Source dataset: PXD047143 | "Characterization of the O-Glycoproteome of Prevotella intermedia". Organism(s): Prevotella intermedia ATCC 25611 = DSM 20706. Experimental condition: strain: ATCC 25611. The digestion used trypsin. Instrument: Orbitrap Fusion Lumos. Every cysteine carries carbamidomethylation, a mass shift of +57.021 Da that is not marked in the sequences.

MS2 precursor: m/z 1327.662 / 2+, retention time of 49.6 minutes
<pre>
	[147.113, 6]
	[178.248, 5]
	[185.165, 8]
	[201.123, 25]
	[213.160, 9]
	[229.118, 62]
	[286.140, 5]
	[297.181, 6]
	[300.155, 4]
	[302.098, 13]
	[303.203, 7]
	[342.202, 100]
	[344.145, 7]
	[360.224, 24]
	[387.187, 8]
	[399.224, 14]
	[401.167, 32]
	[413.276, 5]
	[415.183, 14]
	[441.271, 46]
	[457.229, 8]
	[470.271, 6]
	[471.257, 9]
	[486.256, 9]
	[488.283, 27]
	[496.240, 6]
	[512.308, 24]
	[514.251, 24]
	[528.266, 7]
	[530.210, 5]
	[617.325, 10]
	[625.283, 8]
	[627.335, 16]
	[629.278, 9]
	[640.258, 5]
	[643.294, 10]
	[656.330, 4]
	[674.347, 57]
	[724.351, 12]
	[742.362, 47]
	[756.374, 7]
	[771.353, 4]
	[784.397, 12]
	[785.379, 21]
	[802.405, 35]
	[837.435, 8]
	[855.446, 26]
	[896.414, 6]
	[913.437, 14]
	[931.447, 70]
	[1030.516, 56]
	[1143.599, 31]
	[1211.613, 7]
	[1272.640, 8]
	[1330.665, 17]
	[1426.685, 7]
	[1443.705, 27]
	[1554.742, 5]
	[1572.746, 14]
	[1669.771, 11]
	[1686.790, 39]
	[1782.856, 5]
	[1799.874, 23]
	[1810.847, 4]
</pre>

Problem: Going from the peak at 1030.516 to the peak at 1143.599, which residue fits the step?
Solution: Observed difference: 113.083. Matching residue: leucine or isoleucine (L/I). Residue mass: 113.084.

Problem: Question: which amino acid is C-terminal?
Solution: Lysine (K).

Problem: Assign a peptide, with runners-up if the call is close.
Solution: DIIVADDIINENGEIVEQGEQGGVK
Confidence: secure

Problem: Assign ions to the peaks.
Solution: 342.202 is b3 | 931.447 is y9 | 229.118 is b2 | 674.347 is y7 | 1030.516 is y10 | 742.362 is b7 | 441.271 is b4 | 1686.790 is y16 | 802.405 is y8 | 401.167 is int(VADD) | 1143.599 is y11 | 1443.705 is y14 | 488.283 is y5 | 855.446 is b8 | 201.123 is a2 | 360.224 is y4 | 512.308 is b5 | 1799.874 is y17 | 785.379 is y8-17 | 627.335 is b6 | 913.437 is y9-18 | 1572.746 is y15 | 415.183 is int(ADDI) | 399.224 is int(IVAD) | 302.098 is int(ADD) | 724.351 is b7-18 | 784.397 is y8-18 | 1669.771 is y16-17 | 617.325 is y6 | 471.257 is y5-17 | 213.160 is int(IV) | 457.229 is int(DDII) | 837.435 is b8-18 | 1272.640 is y12 | 185.165 is int(IV-28) | 1211.613 is b11 | 344.145 is int(DDI) | 303.203 is y3 | 1426.685 is y14-17 | 147.113 is y1 | 1554.742 is y15-18 | 1782.856 is y17-17 | 413.276 is a4 | 286.140 is int(VAD) | 656.330 is y7-18 | 300.155 is int(GEI)